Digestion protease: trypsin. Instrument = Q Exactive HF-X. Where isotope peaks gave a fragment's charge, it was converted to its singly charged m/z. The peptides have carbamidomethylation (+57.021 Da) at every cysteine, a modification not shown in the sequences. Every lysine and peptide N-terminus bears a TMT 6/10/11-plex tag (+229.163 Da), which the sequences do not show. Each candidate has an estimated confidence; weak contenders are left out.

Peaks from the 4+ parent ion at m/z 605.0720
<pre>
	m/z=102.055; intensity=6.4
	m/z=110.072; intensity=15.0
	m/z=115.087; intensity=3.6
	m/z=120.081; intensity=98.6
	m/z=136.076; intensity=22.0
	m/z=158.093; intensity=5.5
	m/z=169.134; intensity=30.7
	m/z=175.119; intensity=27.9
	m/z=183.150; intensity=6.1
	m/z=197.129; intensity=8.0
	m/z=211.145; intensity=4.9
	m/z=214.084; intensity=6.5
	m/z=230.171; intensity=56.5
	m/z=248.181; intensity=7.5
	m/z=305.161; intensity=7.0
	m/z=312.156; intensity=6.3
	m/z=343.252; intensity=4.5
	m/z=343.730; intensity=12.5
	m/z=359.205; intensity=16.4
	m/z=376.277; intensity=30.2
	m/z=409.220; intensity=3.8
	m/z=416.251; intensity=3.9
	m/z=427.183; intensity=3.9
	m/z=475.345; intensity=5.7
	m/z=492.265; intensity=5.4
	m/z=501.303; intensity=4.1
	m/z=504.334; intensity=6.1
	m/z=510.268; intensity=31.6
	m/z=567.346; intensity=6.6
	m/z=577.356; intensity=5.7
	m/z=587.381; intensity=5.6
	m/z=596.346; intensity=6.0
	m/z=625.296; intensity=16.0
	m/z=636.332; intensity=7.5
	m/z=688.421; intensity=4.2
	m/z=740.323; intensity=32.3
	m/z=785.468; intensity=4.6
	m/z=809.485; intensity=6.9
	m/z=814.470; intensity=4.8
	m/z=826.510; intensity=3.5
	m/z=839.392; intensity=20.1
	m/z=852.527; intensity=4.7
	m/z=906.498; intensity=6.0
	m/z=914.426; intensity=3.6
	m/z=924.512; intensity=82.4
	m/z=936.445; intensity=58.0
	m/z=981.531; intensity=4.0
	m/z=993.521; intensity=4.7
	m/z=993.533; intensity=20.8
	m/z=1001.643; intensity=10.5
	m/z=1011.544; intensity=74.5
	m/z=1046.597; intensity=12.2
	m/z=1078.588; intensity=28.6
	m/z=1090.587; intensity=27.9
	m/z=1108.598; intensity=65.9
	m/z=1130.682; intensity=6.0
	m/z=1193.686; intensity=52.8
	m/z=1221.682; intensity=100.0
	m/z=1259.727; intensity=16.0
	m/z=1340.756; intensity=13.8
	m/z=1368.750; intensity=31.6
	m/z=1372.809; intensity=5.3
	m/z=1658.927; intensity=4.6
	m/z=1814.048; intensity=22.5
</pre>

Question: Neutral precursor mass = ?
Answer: 2416.259 Da, the result of (m/z minus 1.00728) times 4.

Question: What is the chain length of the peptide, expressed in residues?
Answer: Residue count: 19.

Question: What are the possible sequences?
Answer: RPTPQDSPIFLPVDDTSFR
Estimated confidence: very strong

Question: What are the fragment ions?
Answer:
Imm-F: 120.081
y_1-NH3: 158.093
int(PV-CO): 169.134
y_1: 175.119
int(PI-CO): 183.150
int(PV): 197.129
int(PI): 211.145
intact tag: 230.171
y_2-NH3: 305.161
int(PVD): 312.156
y_3: 409.220
int(PVDD): 427.183
y_4: 510.268
b_3-NH3: 567.346
y_5: 625.296
y_6: 740.323
b_5: 809.485
y_7: 839.392
b_6-H2O: 906.498
b_6: 924.512
y_8: 936.445
b_7-H2O: 993.533
b_7: 1011.544
b_8-H2O: 1090.587
b_8: 1108.598
a_9: 1193.686
b_9: 1221.682
a_10: 1340.756
b_10: 1368.750

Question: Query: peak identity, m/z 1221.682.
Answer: The identity of the m/z 1221.682 peak is b_9: the first 9 residues (RPTPQDSPI), charge 1+.

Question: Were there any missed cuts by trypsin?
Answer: None.

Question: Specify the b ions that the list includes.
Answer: b5, b6, b7, b8, b9 and b10.